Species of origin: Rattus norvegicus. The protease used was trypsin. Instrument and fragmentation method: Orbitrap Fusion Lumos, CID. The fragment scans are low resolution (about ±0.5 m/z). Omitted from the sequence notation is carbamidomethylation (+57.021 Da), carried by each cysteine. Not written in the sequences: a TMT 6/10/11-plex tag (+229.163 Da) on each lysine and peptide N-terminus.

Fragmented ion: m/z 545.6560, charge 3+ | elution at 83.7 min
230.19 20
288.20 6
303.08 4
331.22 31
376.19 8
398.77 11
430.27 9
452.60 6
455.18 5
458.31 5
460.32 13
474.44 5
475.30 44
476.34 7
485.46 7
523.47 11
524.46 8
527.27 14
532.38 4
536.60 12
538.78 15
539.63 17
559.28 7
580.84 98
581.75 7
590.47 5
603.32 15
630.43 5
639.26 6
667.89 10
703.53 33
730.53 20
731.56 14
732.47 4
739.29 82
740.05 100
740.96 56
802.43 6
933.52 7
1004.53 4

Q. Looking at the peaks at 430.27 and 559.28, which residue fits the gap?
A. The gap amounts to 129.01; the matching residue is glutamate (E) at residue mass 129.04.

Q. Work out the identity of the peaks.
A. 376.19 is y1 +K | 475.30 is y2 +V | 590.47 is y3 +D | 538.78 is y5^2 +KE | 603.32 is y6^2 +E | 667.89 is y7^2 +E | 430.27 is b2 +AE | 559.28 is b3 +E | 523.47 is b5^2 +KE | 580.84 is b6^2 +D | 630.43 is b7^2 +V | 458.31 is y2-17 | 539.63 is prec-18^3 | 476.34 is y2 13C

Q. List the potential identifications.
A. AEEKEDVK
Chance of being right: 99%
Lower-ranked matches: none found

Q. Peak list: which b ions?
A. b2, b3, b5, b6 and b7.